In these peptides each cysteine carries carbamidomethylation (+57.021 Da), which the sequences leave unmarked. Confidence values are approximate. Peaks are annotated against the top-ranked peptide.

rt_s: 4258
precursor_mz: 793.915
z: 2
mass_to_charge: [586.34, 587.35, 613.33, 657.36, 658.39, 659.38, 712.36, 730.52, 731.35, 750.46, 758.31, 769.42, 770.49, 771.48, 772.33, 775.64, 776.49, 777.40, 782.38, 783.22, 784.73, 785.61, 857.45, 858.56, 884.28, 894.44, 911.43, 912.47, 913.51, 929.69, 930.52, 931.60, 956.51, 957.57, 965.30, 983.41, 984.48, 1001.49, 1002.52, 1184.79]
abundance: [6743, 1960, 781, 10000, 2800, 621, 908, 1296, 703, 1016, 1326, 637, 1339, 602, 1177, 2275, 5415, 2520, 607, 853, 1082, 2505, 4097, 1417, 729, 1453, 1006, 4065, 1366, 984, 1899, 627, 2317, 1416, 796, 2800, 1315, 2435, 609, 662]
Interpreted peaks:
mz,ion
586.34,y5
657.36,y6
770.49,y7
857.45,y8
956.51,y9
1184.79,y11
750.46,y14^2+
930.52,b9
1001.49,b10
613.33,b6-18
712.36,b7-18
912.47,b9-18
587.35,y5 iso1
658.39,y6 iso1
771.48,y7 iso1
858.56,y8 iso1
913.51,b9-18 iso1
931.60,b9 iso1
957.57,y9 iso1
1002.52,b10 iso1
Candidate peptides:
* SESVDIVSIAPDNLK: 99%
Modifications: none; Intensity explained: 61%; Backbone bonds with an ion: 7 of 14; Stretches of unproven order: E2-V4, D5-I6, P11-K15

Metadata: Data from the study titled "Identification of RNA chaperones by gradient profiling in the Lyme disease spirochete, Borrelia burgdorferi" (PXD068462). Sampled organism(s): Borreliella burgdorferi. Cell lysate separated on 10-40% glycerol gradient into 20 fractions; filter-aided SDS/urea digestion with trypsin, C18 desalting; nanoAcquity BEH C18 nanoLC, LTQ Orbitrap Velos, top-10 data-dependent CID, label-free. Recorded for this sample: run type: fraction series; strain: B31-5A4; material: cell lysate; medium: BSK-II medium; extract: glycerol gradient 10-40% fraction; fraction: fraction 5. Proteins were cut into peptides with trypsin. MS/MS on LTQ Orbitrap Velos, fragmentation by CID. Expect fragment mass errors of up to 0.5 m/z.